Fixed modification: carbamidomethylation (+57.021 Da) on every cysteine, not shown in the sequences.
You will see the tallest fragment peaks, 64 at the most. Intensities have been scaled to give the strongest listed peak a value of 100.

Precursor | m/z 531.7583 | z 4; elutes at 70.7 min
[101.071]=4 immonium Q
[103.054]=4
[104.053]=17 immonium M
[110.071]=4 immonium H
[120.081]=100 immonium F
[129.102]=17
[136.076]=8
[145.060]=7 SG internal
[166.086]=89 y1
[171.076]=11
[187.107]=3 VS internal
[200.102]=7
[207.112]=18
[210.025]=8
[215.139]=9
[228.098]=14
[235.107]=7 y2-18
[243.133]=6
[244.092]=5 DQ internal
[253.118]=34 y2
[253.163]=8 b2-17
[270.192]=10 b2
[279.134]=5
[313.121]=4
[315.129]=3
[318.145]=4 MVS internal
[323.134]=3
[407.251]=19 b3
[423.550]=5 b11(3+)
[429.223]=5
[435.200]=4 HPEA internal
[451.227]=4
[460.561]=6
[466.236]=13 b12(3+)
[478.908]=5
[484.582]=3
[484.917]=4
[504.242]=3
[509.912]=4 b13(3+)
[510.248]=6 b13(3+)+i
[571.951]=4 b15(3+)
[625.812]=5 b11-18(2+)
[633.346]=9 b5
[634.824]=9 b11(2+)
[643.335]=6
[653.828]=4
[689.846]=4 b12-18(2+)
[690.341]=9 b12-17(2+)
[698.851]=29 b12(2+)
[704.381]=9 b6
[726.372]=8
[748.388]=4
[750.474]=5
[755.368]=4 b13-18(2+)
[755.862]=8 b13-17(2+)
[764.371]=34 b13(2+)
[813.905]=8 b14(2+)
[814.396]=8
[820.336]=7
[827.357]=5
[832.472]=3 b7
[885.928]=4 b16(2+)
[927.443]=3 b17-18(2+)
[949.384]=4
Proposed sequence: LRHPEAKSSFDQMVSGTSF
Posterior probability: 0.99
Formula: C92H142N26O30S | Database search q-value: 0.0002 | Protein's organism: Homo sapiens | Order not fixed by the main ion series: L1-R2, P4-E5, S8-D11

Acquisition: Organism: Homo sapiens. Proteolysis was carried out with chymotrypsin. Fragmentation was carried out by HCD, with Q Exactive Plus as the instrument.